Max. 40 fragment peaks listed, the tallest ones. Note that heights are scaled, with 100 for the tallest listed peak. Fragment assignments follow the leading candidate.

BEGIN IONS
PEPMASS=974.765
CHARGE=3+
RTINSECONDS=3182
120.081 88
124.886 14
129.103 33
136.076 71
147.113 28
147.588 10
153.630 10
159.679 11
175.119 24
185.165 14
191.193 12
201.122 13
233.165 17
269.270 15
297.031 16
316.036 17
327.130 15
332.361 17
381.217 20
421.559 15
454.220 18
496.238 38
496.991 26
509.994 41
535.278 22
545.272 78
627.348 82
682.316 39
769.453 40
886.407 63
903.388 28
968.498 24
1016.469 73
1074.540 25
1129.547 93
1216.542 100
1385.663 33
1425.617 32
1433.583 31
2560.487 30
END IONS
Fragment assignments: 147.113 y1, 381.217 y3, 496.238 y4, 682.316 y5, 886.407 y7, 1216.542 y10, 545.272 b5, 903.388 b8, 1016.469 b9, 1129.547 b10, 129.103 y1-H2O, 201.122 int(LS), 120.081 immonium F
Candidates, best first:
1. KADMVNEDLLSDGTSENESGFWDSFK at M+1	85%
Calculated mass: 2920.2709 Da
Intensity explained: 50%
Source protein: UDP-glucose:glycoprotein glucosyltransferase 1 (UGGT1, Q9NYU2)

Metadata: This sample is of Homo sapiens origin. The digestion used trypsin. Fragmentation technique: HCD.